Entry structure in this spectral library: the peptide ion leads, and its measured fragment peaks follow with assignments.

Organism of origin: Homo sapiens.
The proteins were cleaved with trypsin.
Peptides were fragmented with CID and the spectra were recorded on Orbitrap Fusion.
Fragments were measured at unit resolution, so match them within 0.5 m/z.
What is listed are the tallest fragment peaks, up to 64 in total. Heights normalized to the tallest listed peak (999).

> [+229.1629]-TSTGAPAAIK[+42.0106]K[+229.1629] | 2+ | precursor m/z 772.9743
• 230.22=51
• 245.18=31
• 331.23=78 [b1]
• 358.99=34
• 360.19=55
• 376.17=209 [y1]
• 377.13=512
• 397.13=109
• 418.23=97 [b2]
• 475.16=26
• 477.23=32
• 491.23=33 [a3]
• 519.20=112 [b3]
• 546.28=293 [y2]
• 547.71=37
• 558.24=30 [b4-H2O]
• 576.20=191 [b4]
• 613.33=63
• 619.32=190 [a5]
• 629.48=38
• 641.15=239
• 642.14=48
• 647.30=700 [b5]
• 652.26=36
• 658.35=29
• 659.39=113 [y3]
• 686.04=26
• 693.43=28
• 695.16=28
• 695.86=29
• 723.47=42
• 728.71=52
• 730.44=136 [y4]
• 731.75=34
• 732.89=27
• 737.17=44
• 740.82=668
• 742.07=73
• 743.36=40
• 744.52=26
• 746.03=38
• 749.98=32
• 750.92=164
• 751.97=34
• 755.01=318
• 756.18=281
• 764.06=309 [prec-H2O^2+]
• 801.50=43 [y5]
• 815.37=107 [b7]
• 886.43=170 [b8]
• 898.65=999 [y6]
• 969.51=78 [y7]
• 999.54=172 [b9]
• 1026.65=199 [y8]
• 1127.80=86 [y9]
• 1169.73=196 [b10]
• 1187.49=26
• 1214.81=133 [y10]
• 1315.86=82
• 1386.81=64
• 1387.80=116
• 1388.78=42
• 1389.86=256
• 1390.96=183
Match confidence: 99%

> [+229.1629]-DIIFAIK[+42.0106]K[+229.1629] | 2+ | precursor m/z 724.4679
• 230.30=78
• 345.20=521 [b1]
• 376.36=539 [y1]
• 400.61=78
• 430.35=151 [a2]
• 458.24=529 [b2]
• 543.43=136 [a3]
• 546.36=739 [y2]
• 571.37=836 [b3]
• 599.52=124
• 604.04=75
• 607.41=162
• 629.47=165
• 640.50=123
• 645.97=105
• 659.40=422 [y3]
• 667.64=79
• 670.41=73
• 673.44=74
• 676.23=100
• 684.21=175
• 686.25=223
• 690.41=210
• 691.73=148
• 695.52=71
• 698.29=94
• 699.81=188
• 700.83=79
• 701.52=91
• 702.41=84
• 703.44=456
• 704.62=113
• 706.52=252
• 708.11=397
• 709.43=181
• 711.55=103
• 712.46=389
• 713.76=118
• 715.53=270 [prec-H2O^2+]
• 718.46=149 [b4]
• 730.44=218 [y4]
• 768.74=72
• 789.39=540 [b5]
• 790.38=111 [b5 13C]
• 795.62=138
• 796.64=102
• 799.78=151
• 800.60=166
• 801.55=120
• 802.78=100
• 824.49=77
• 831.10=74
• 833.78=93
• 877.66=999 [y5]
• 884.15=75
• 902.56=377 [b6]
• 919.56=85
• 990.72=563 [y6]
• 1072.65=251 [b7]
• 1103.82=224 [y7]
• 1218.84=145
• 1289.89=97
• 1290.93=379
• 1292.98=215
Match confidence: 99%

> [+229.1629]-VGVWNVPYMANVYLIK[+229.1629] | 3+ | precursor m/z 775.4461
• 376.28=620 [y1]
• 377.22=79 [y1 13C]
• 489.35=633 [y2]
• 490.35=124 [y2 13C]
• 558.28=98
• 560.21=51
• 571.09=51
• 572.82=56 [b8^2+]
• 577.19=91
• 601.64=43
• 602.42=386 [y3]
• 603.43=93 [y3 13C]
• 638.24=52
• 646.45=209
• 673.64=63
• 674.33=43
• 676.46=183
• 705.41=43
• 712.75=43
• 719.93=79
• 721.11=79
• 730.87=95 [b11^2+]
• 739.37=113
• 740.55=110
• 741.79=58
• 746.31=61
• 747.37=47
• 748.53=44
• 751.65=58
• 755.38=83
• 757.95=313
• 759.49=69
• 760.42=81
• 761.84=48
• 762.90=58
• 764.10=119
• 765.46=543 [y4]
• 766.57=147 [y4 13C]
• 767.54=55
• 780.70=355 [b12^2+]
• 785.43=91 [b5]
• 786.55=58 [b5 13C]
• 839.47=61
• 847.68=78
• 853.61=57
• 856.68=43
• 860.86=58
• 862.18=999 [b13^2+]
• 864.96=52
• 874.84=132
• 884.39=533 [b6]
• 885.58=190 [b6 13C]
• 886.60=66
• 910.33=62
• 918.76=997 [b14^2+]
• 966.35=43
• 974.89=319 [b15^2+]
• 975.72=699
• 978.47=50
• 1003.09=110
• 1034.68=44
• 1084.03=42
• 1085.83=67
• 1144.59=41 [b8]
Match confidence: 99%

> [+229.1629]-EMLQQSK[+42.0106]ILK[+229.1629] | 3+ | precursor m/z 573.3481
• 240.11=33
• 301.96=24 [y3^2+]
• 366.30=13
• 375.08=15
• 376.36=532 [y1]
• 386.99=30 [y4^2+]
• 430.41=53
• 448.23=46
• 459.96=11
• 464.79=13
• 474.08=25 [b6^2+]
• 488.63=44
• 489.37=466 [y2]
• 490.52=127 [y2 13C]
• 494.26=27 [y6^2+]
• 506.82=10
• 528.52=11
• 538.04=15
• 541.04=25
• 542.26=69
• 544.99=13
• 548.86=22
• 550.01=708
• 551.04=26
• 552.56=45
• 555.60=36
• 556.95=17
• 557.63=23
• 559.02=248 [b7^2+]
• 560.61=11
• 561.78=85
• 563.37=13
• 565.00=36
• 567.88=16
• 584.28=28
• 601.43=25
• 602.47=239 [y3]
• 603.53=64
• 606.42=17
• 607.20=16
• 614.61=16
• 615.65=999 [b8^2+]
• 663.39=11
• 664.06=13
• 671.02=16
• 672.12=567 [b9^2+]
• 731.36=22 [b4]
• 732.38=17
• 772.59=36 [y4]
• 859.53=75
• 860.51=28
• 945.48=26
• 946.40=26 [b6]
• 947.36=10 [b6 13C]
• 963.48=19
• 1116.64=25 [b7]
• 1117.48=16 [b7 13C]
Match confidence: 99%